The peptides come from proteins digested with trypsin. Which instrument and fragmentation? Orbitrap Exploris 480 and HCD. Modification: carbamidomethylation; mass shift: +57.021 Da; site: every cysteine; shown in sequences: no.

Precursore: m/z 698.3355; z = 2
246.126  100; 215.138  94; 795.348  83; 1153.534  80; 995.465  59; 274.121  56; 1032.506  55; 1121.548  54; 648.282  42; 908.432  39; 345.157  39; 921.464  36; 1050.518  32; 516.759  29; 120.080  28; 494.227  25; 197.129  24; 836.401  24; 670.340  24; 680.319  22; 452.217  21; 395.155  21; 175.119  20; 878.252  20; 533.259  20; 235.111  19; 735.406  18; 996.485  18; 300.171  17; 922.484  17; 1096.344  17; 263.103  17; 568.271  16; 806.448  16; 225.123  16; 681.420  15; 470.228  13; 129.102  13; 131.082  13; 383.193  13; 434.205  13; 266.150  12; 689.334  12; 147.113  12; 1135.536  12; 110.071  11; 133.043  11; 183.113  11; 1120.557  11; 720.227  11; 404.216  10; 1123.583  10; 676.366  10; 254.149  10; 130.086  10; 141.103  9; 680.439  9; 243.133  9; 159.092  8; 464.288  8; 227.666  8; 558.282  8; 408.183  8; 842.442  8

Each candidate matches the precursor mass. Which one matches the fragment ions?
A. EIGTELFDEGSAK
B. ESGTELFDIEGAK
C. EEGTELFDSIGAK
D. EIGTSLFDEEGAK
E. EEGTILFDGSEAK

D, i.e. EIGTSLFDEEGAK. Count of matched b and y ions: 4 for A, 2 for B, 1 for C, 9 for D and 1 for E.

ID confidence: 0.99
What each peak is:
ion	m/z
immonium F	120.080
y1-H2O	129.102
y1-NH3	130.086
y1	147.113
a2	215.138
b2-H2O	225.123
b2	243.133
b4-H2O	383.193
y4	404.216
b5-H2O	470.228
y5	533.259
y11-H2O++	568.271
y6	648.282
precursor-H2O++	689.334
y7	795.348
y8	908.432
y9	995.465
y11-H2O	1135.536
y11	1153.534